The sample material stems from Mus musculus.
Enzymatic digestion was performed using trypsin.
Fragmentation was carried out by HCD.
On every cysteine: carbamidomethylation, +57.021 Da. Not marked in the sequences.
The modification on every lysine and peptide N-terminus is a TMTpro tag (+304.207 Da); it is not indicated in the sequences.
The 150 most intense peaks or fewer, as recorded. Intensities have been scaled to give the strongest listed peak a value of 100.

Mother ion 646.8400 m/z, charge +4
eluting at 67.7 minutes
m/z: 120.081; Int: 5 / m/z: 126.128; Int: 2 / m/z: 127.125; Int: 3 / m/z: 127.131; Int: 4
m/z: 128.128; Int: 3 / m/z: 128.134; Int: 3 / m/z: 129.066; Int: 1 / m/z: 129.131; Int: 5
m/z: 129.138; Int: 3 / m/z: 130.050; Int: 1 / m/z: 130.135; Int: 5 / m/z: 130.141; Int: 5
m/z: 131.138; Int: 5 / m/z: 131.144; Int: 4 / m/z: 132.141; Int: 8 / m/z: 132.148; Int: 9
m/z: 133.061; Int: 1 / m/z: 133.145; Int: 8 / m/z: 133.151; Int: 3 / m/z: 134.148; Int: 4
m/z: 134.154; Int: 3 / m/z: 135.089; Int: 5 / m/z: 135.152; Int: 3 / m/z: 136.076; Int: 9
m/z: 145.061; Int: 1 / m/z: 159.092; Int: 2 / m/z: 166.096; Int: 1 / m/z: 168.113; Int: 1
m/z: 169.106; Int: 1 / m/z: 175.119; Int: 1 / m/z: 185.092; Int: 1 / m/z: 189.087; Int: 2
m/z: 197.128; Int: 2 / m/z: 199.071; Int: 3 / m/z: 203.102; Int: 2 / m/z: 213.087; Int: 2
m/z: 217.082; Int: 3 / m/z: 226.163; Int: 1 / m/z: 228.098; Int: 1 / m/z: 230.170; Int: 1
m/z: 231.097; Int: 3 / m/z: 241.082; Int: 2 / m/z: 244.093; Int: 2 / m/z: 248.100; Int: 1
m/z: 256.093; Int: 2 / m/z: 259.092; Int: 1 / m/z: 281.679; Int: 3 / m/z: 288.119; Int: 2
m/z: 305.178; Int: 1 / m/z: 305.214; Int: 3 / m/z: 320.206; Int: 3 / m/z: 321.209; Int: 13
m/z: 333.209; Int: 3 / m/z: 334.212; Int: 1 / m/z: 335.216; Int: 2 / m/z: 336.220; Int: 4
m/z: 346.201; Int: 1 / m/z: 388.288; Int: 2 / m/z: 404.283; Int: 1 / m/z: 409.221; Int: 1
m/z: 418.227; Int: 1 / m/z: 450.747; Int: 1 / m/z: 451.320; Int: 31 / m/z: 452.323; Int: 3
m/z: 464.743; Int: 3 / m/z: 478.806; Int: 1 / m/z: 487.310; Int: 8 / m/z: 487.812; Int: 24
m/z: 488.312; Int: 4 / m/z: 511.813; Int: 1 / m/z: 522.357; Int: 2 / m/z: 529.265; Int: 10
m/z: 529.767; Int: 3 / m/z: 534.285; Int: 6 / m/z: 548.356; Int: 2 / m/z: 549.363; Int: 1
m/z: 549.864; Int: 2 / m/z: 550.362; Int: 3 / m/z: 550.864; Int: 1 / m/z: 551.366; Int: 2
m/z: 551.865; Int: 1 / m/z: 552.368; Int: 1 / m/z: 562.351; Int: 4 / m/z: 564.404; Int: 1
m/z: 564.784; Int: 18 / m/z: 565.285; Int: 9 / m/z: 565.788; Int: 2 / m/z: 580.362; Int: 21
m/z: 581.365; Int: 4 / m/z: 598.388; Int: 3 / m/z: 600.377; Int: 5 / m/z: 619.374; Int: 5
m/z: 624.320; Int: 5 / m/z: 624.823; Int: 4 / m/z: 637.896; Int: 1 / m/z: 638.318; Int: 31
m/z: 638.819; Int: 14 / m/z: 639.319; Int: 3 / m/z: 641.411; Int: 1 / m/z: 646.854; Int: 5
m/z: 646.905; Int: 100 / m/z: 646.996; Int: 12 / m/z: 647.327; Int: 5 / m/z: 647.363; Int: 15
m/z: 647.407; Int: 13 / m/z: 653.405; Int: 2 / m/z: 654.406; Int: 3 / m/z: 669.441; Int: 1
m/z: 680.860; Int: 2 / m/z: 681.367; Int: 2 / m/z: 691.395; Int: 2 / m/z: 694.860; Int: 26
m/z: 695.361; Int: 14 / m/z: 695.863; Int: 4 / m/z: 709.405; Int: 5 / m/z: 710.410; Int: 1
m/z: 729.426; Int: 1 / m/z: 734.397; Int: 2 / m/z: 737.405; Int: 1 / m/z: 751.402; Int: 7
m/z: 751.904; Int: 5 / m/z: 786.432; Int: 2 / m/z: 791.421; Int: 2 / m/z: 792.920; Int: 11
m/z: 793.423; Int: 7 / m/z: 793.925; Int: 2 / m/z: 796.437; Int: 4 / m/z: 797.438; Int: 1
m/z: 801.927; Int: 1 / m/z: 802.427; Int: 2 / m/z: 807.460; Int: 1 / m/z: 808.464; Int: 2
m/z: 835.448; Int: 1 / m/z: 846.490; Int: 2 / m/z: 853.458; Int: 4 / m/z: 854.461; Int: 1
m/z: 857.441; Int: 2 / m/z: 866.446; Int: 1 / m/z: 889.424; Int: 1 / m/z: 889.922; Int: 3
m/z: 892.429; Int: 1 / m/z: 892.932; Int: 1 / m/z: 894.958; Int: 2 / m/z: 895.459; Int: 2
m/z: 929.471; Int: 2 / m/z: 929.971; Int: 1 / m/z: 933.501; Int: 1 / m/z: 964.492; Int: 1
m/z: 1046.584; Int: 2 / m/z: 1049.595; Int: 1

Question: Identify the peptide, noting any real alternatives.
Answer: VGGTDGHEAFLLTEGSEEK
Match confidence: confident, 99%

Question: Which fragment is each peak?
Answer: 451.32 y1+ | 638.32 b10++ | 694.86 b11++ | 580.36 y2+ | 564.78 b9++ | 638.82 b10++ isotope | 695.36 b11++ isotope | 792.92 b13-H2O++ | 529.27 b8++ | 132.15 reporter | 565.29 b9++ isotope | 132.14 reporter | 133.15 reporter | 751.40 b12++ | 793.42 b13-H2O++ isotope | 130.14 reporter | 709.41 y3+ | 131.14 reporter | 619.37 b4+ | 751.90 b12++ isotope | 130.14 reporter | 129.13 reporter | 120.08 immonium F | 131.14 reporter | 796.44 y4+ | 853.46 y5+ | 695.86 b11++ 2nd isotope | 127.13 reporter | 134.15 reporter | 581.37 y2+ isotope | 562.35 y2-H2O+ | 452.32 y1+ isotope | 129.14 reporter | 127.13 reporter | 135.15 reporter | 199.07 internal-TD-H2O | 128.13 reporter | 231.10 internal-TE | 217.08 internal-TD | 128.13 reporter | 529.77 b8++ isotope | 305.21 whole tag | 464.74 b7++ | 639.32 b10++ 2nd isotope | 281.68 y2-H2O++ | 134.15 reporter | 133.15 reporter | 895.46 b15++ isotope | 189.09 internal-TD-CO | 857.44 b14-H2O++ | 126.13 reporter | 734.40 b5+ | 929.47 b16-H2O++ | 802.43 b13++ isotope | 791.42 b6+ | 691.40 y3-H2O+ | 241.08 internal-EE-H2O | 565.79 b9++ 2nd isotope | 288.12 internal-TEG | 213.09 internal-TE-H2O | 793.93 b13-H2O++ 2nd isotope | 894.96 b15++ | 203.10 internal-TE-CO | 418.23 y5-H2O++ | 801.93 b13++ | 145.06 internal-GS | 346.20 y3-H2O++ | 929.97 b16-H2O++ isotope | 797.44 y4+ isotope | 710.41 y3+ isotope | 835.45 y5-H2O+ | 866.45 b14++ | 854.46 y5+ isotope | 404.28 b1+ | 964.49 y6-H2O+ | 259.09 internal-EE | 226.16 y1++

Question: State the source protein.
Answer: Mitofusin-2 (Mfn2, Q80U63), residues 136 to 154.

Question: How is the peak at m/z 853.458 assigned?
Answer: m/z 853.458 is labelled y5+, which refers to the last 5 residues (GSEEK), charge 1+.